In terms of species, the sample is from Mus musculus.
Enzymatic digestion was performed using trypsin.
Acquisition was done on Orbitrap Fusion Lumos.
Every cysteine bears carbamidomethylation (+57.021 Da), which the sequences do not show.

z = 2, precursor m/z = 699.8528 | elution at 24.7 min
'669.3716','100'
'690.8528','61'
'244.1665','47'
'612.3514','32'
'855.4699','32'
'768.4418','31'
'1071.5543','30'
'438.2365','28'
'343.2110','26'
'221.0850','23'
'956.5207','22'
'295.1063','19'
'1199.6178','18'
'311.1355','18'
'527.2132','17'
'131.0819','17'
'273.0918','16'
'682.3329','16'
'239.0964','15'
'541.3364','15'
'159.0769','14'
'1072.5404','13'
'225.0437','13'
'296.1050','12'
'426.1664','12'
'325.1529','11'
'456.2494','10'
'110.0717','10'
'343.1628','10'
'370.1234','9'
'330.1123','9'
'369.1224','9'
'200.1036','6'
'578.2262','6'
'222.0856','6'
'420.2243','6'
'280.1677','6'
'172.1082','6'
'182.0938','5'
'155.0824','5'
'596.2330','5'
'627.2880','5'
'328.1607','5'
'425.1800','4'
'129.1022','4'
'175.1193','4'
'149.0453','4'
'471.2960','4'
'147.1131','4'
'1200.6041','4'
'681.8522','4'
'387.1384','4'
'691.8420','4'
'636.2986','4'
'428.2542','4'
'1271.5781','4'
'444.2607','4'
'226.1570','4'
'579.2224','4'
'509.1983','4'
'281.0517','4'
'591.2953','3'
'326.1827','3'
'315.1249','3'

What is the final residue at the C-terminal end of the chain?
It is arginine (R).

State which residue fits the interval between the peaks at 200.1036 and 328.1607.
The interval measures 128.0571 and matches glutamine (Q), residue mass 128.0586.

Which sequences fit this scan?
1. QAQDTSVGPATPAR - 99%

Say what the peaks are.
  175.12 y1
  343.21 y3
  444.26 y4
  612.35 y6
  669.37 y7
  768.44 y8
  855.47 y9
  956.52 y10
  1071.55 y11
  1199.62 y12
  200.10 b2
  328.16 b3
  326.18 y3-NH3
  591.30 y12-H2O++
  182.09 b2-H2O
  311.14 b3-NH3
  425.18 b4-H2O
  426.17 b4-NH3
  527.21 b5-NH3
  172.11 a2
  690.85 precursor-H2O++
  155.08 int. GP
  438.24 int. PATPA

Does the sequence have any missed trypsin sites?
It has none.

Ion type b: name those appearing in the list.
b2 and b3.

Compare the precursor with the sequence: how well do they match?
The error is +0.8 ppm, given a calculated m/z of 699.8522.

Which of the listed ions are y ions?
y1, y3, y4, y6, y7, y8, y9, y10, y11 and y12.